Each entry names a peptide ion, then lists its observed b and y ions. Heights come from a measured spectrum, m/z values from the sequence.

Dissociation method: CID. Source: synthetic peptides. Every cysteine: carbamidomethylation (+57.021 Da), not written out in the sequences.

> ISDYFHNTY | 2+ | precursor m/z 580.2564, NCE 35
{182.081, 144} = y1; {201.123, 231} = b2
{283.129, 125} = y2; {316.150, 159} = b3
{341.153, 4} = y5^2; {382.174, 12} = b6^2
{397.172, 31} = y3; {422.685, 8} = y6^2
{439.196, 47} = b7^2; {479.214, 101} = b4
{489.719, 584} = b8^2; {523.714, 76} = y8^2
{534.231, 240} = y4; {626.282, 73} = b5
{681.299, 435} = y5; {763.341, 130} = b6
{844.362, 304} = y6; {877.384, 161} = b7
{959.389, 1000} = y7; {978.432, 409} = b8
{1046.421, 545} = y8

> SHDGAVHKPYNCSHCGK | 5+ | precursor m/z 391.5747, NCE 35
{147.113, 4} = y1; {167.746, 1} = y4^3
{182.586, 6} = y3^2; {199.077, 6} = b4^2
{204.134, 16} = y2; {225.098, 95} = b2
{234.596, 5} = b5^2; {235.442, 2} = b7^3
{250.100, 4} = y6^3; {251.116, 13} = y4^2
{278.140, 3} = b8^3; {284.130, 5} = b6^2
{294.632, 12} = y5^2; {310.491, 9} = b9^3
{340.125, 49} = b3; {342.469, 12} = y8^3
{352.659, 48} = b7^2; {364.165, 109} = y3
{374.647, 571} = y6^2; {374.820, 571} = y9^3
{397.147, 17} = b4; {402.860, 10} = b11^3
{416.707, 14} = b8^2; {417.518, 73} = y10^3
{431.668, 61} = y7^2; {456.203, 3} = b12^3
{463.205, 1000} = y11^3; {468.184, 292} = b5
{485.214, 13} = b13^3; {496.227, 222} = y12^3
{501.224, 25} = y4; {513.200, 20} = y8^2
{519.906, 28} = y13^3; {530.900, 39} = b14^3
{546.765, 30} = b10^2; {561.726, 187} = y9^2
{567.252, 49} = b6; {584.244, 2} = b15^3
{588.256, 22} = y5; {603.786, 5} = b11^2
{622.942, 1} = y16^3; {625.774, 50} = y10^2
{683.802, 4} = b12^2; {704.311, 4} = b7
{743.838, 1} = y12^2; {748.286, 7} = y6
{862.329, 4} = y7; {865.380, 1} = y15^2
{1025.393, 3} = y8; {1122.446, 1} = y9

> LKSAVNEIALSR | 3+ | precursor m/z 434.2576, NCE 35
{165.113, 1} = b3^2; {175.119, 19} = y1
{188.121, 9} = y3^2; {223.640, 56} = y4^2
{242.186, 53} = b2; {250.166, 1} = b5^2
{262.151, 137} = y2; {280.182, 85} = y5^2
{307.187, 22} = b6^2; {329.218, 5} = b3
{344.703, 17} = y6^2; {371.708, 219} = b7^2
{375.235, 328} = y3; {400.255, 13} = b4
{401.725, 50} = y7^2; {428.250, 104} = b8^2
{446.272, 1000} = y4; {451.259, 10} = y8^2
{463.769, 169} = b9^2; {486.777, 3} = y9^2
{499.324, 65} = b5; {520.311, 73} = b10^2
{530.293, 39} = y10^2; {559.356, 163} = y5
{563.827, 31} = b11^2; {594.341, 31} = y11^2
{613.367, 27} = b6; {688.399, 24} = y6
{742.409, 163} = b7; {802.442, 2} = y7
{855.493, 31} = b8; {901.510, 1} = y8
{926.531, 13} = b9; {1187.674, 1} = y11

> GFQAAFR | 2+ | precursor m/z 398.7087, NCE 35
{175.119, 80} = y1; {205.097, 289} = b2
{232.634, 1} = y4^2; {296.664, 833} = y5^2
{322.187, 202} = y2; {333.156, 424} = b3
{370.198, 18} = y6^2; {393.224, 295} = y3
{404.193, 61} = b4; {464.262, 1000} = y4
{475.230, 149} = b5; {592.320, 697} = y5
{622.298, 58} = b6

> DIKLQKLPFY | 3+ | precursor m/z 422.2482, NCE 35
{179.110, 1} = b3^2; {182.081, 536} = y1
{229.118, 214} = b2; {299.682, 16} = b5^2
{329.150, 41} = y2; {334.194, 4} = y5^2
{357.213, 17} = b3; {398.224, 14} = y6^2
{420.271, 1} = b7^2; {426.202, 46} = y3
{454.766, 31} = y7^2; {468.797, 73} = b8^2
{470.297, 44} = b4; {539.286, 48} = y4
{542.332, 1000} = b9^2; {575.355, 42} = y9^2
{598.356, 141} = b5; {667.381, 60} = y5
{726.451, 4} = b6; {795.440, 6} = y6
{839.535, 29} = b7; {908.524, 10} = y7
{936.588, 2} = b8

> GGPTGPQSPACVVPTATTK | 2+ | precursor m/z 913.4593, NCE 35
{313.151, 24} = b4; {349.208, 26} = y3
{370.172, 14} = b5; {420.245, 67} = y4
{467.225, 3} = b6; {488.760, 9} = y9^2
{521.293, 32} = y5; {524.279, 10} = y10^2
{595.283, 47} = b7; {616.321, 8} = y12^2
{618.346, 1000} = y6; {680.350, 5} = y13^2
{682.315, 99} = b8; {717.414, 133} = y7
{728.877, 242} = y14^2; {757.388, 153} = y15^2
{779.368, 23} = b9; {816.483, 52} = y8
{884.949, 28} = y18^2; {976.513, 87} = y9
{1010.436, 25} = b11; {1047.550, 30} = y10
{1109.504, 61} = b12; {1144.603, 650} = y11
{1208.573, 677} = b13; {1231.635, 221} = y12
{1305.626, 12} = b14; {1359.694, 12} = y13
{1406.673, 49} = b15; {1456.746, 110} = y14
{1477.710, 75} = b16; {1513.768, 71} = y15
{1614.816, 5} = y16; {1679.806, 13} = b18

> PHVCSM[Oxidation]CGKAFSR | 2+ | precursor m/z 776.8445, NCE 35
{235.119, 691} = b2; {262.151, 91} = y2
{333.190, 56} = y6^2; {334.187, 169} = b3
{364.646, 10} = b6^2; {409.219, 181} = y3
{413.205, 6} = y7^2; {473.172, 24} = b8^2
{480.257, 354} = y4; {486.723, 67} = y8^2
{494.218, 108} = b4; {537.220, 4} = b9^2
{572.738, 13} = b10^2; {581.250, 59} = b5
{608.352, 69} = y5; {646.273, 24} = b11^2
{659.789, 805} = y11^2; {665.373, 199} = y6
{728.285, 1000} = b6; {728.318, 1000} = y12^2
{825.404, 236} = y7; {888.316, 64} = b7
{945.338, 39} = b8; {972.439, 103} = y8
{1059.471, 283} = y9; {1073.432, 203} = b9
{1144.470, 76} = b10; {1219.502, 889} = y10
{1291.538, 251} = b11; {1318.570, 524} = y11
{1378.570, 43} = b12; {1455.629, 3} = y12

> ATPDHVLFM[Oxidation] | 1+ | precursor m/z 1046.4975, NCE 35
{313.122, 7} = y2; {385.172, 2} = b4
{426.206, 10} = y3; {522.231, 49} = b5
{525.274, 18} = y4; {621.299, 454} = b6
{662.333, 164} = y5; {734.383, 448} = b7
{777.360, 12} = y6; {874.413, 596} = y7
{881.452, 1000} = b8; {975.460, 16} = y8

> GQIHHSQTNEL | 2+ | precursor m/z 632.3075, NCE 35
{186.087, 10} = b2; {261.145, 9} = y2
{299.171, 6} = b3; {330.664, 1} = b6^2
{375.187, 16} = y3; {394.694, 12} = b7^2
{436.230, 30} = b4; {445.217, 14} = b8^2
{476.235, 34} = y4; {502.239, 163} = b9^2
{539.767, 30} = y9^2; {566.760, 1000} = b10^2
{573.289, 58} = b5; {604.294, 31} = y5
{660.321, 25} = b6; {691.326, 17} = y6
{788.380, 107} = b7; {828.385, 32} = y7
{889.427, 67} = b8; {965.444, 44} = y8
{1003.470, 64} = b9; {1078.528, 20} = y9
{1132.513, 1} = b10

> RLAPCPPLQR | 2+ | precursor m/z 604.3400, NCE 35
{175.119, 213} = y1; {270.192, 126} = b2
{299.660, 116} = b5^2; {303.178, 193} = y2
{305.687, 47} = y5^2; {341.230, 401} = b3
{348.187, 199} = b6^2; {385.703, 20} = y6^2
{396.713, 128} = b7^2; {416.262, 36} = y3
{434.229, 191} = y7^2; {438.282, 62} = b4
{453.255, 152} = b8^2; {469.747, 50} = y8^2
{513.314, 103} = y4; {517.284, 61} = b9^2
{526.289, 18} = y9^2; {598.313, 849} = b5
{610.367, 583} = y5; {695.366, 173} = b6
{770.398, 89} = y6; {792.419, 38} = b7
{867.451, 925} = y7; {905.503, 677} = b8
{938.488, 688} = y8; {1033.561, 1000} = b9
{1051.572, 854} = y9